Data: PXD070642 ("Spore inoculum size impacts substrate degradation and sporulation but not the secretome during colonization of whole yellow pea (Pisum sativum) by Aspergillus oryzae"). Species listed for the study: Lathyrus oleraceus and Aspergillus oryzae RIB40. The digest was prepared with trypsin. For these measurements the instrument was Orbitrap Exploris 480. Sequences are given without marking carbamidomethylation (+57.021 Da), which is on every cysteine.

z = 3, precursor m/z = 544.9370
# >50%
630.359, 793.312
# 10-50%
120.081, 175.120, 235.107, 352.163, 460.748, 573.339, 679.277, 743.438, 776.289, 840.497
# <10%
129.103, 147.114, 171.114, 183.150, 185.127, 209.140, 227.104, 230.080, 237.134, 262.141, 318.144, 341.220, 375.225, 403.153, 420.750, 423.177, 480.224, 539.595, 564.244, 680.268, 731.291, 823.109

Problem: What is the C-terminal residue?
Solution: The residue is arginine (R).

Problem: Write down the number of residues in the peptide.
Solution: 15 residues.

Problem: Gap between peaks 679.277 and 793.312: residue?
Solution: Observed 114.035, residue mass 114.043, matched to asparagine (N).

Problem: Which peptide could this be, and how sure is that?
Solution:
#1 HVDPDDNPLGGLVER (prob. 0.99)

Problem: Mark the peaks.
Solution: int. LG 171.11; y_1 175.12; a_2 209.14; int. DN 230.08; b_2 237.13; int. LGGL 341.22; b_3 352.16; y_8++ 420.75; b_5 564.24; y_5 573.34; y_6 630.36; b_6 679.28; y_7 743.44; b_7-NH3 776.29; b_7 793.31; y_8 840.50

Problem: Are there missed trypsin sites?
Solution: None were missed.

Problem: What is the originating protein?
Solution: DNA, SC020 (AO090020000502, Q2U442, Aspergillus oryzae), residues 63 to 77.